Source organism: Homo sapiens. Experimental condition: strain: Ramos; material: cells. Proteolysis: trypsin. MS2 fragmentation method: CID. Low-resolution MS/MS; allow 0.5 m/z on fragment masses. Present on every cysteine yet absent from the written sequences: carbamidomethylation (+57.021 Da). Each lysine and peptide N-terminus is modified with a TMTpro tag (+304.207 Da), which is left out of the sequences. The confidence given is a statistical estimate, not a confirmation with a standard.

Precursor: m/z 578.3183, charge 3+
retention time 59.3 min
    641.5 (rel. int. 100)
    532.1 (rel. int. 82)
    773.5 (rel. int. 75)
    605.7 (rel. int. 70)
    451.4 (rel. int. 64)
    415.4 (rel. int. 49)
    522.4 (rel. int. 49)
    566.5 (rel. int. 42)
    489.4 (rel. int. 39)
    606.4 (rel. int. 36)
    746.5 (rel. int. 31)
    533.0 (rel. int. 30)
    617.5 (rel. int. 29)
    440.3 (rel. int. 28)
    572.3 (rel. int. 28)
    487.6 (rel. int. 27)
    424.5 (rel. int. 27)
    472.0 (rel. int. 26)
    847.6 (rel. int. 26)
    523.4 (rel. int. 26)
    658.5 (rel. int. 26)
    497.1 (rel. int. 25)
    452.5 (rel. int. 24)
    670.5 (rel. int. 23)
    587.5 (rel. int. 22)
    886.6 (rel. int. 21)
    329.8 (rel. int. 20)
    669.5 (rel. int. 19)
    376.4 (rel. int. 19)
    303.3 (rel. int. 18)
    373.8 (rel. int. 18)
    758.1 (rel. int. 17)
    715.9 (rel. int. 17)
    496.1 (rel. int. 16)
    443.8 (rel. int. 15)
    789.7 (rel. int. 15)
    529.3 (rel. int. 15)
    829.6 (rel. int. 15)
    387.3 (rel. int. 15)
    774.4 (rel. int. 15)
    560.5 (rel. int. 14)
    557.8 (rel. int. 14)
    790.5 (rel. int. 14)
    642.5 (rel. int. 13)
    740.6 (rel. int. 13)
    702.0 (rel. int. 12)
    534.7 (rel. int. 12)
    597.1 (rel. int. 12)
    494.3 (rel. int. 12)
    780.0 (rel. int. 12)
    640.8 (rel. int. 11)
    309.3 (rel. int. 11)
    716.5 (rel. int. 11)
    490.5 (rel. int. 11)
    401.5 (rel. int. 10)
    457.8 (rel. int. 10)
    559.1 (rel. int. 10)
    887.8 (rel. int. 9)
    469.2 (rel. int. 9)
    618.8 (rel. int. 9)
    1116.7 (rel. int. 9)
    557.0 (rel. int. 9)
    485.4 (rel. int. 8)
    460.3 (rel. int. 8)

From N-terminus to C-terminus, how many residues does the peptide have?
Peptide length = 12 residues.

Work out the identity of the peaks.
303.3 is y_2 +QR, 440.3 is y_3 +H, 587.5 is y_4 +F, 658.5 is y_5 +A, 773.5 is y_6 +D, 387.3 is y_6++, 886.6 is y_7 +I, 443.8 is y_7++, 494.3 is y_8++ +T, 1116.7 is y_9 +E, 376.4 is b_1 +A, 489.4 is b_2 +L, 617.5 is b_3 +Q, 746.5 is b_4 +E, 847.6 is b_5 +T, 780.0 is b_11++, 490.5 is b_2 isotope, 774.4 is y_6 isotope, 887.8 is y_7 isotope

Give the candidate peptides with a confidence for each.
1) ALQETIDAFHQR | high

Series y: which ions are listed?
y2, y3, y4, y5, y6, y7, y8 and y9.

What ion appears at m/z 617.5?
m/z 617.5 is labelled b_3, which refers to the first 3 residues (ALQ), charge 1+.

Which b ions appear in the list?
b1, b2, b3, b4, b5 and b11.